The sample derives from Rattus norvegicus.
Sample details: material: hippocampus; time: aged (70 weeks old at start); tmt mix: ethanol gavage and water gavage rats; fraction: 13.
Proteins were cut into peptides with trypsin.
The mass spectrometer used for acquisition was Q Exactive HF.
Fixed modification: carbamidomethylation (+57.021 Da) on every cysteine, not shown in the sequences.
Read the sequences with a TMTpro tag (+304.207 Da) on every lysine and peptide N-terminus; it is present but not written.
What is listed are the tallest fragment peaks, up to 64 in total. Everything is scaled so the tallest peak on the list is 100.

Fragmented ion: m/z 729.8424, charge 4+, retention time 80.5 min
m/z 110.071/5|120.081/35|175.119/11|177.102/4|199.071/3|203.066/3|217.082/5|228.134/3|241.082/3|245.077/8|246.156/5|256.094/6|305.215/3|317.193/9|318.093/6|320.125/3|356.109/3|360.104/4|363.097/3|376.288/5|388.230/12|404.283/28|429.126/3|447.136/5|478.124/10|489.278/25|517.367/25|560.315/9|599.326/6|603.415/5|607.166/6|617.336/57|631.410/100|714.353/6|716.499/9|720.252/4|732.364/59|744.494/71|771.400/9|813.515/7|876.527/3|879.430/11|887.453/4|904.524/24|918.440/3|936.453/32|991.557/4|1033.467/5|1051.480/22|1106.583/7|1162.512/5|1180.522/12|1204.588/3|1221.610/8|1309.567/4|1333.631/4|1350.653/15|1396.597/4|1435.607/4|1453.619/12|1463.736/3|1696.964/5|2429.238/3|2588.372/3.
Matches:
  VLNICSDDELGSEEDGFDGATAAAR: 99%
Modifications: only the fixed ones
Calculated monoisotopic mass: 2915.3416 Da
Share of listed intensity explained: 92%
Cleavages seen: 24 of 24
From protein: Protein phosphatase 3 catalytic subunit alpha (Ppp3ca, P63329)
Residues: 368-392
Neutral mass: 2915.340 Da
Residues the ladder does not order: none
Peaks accounted for:
120.08 → F immonium
175.12 → y1
199.07 → internal SE-H2O
203.07 → internal SD
217.08 → internal SE
228.13 → internal LN
245.08 → internal DE
246.16 → y2
305.22 → cleaved tag
317.19 → y3
318.09 → internal SDD
320.13 → internal DGF
360.10 → internal DDE
363.10 → internal CSD
376.29 → a1
388.23 → y4
404.28 → b1
447.14 → internal SDDE
478.12 → internal CSDD
489.28 → y5
517.37 → b2
560.32 → y6
599.33 → y7-H2O
603.42 → a3
617.34 → y7
631.41 → b3
714.35 → y8-H2O
716.50 → a4
732.36 → y8
744.49 → b4
876.53 → a5
879.43 → y9
904.52 → b5
918.44 → y10-H2O
936.45 → y10
991.56 → b6
1033.47 → y11-H2O
1051.48 → y11
1106.58 → b7
1162.51 → y12-H2O
1180.52 → y12
1204.59 → b8-NH3
1221.61 → b8
1309.57 → y13
1333.63 → b9-NH3
1350.65 → b9
1396.60 → y14
1435.61 → y15-H2O
1453.62 → y15
1463.74 → b10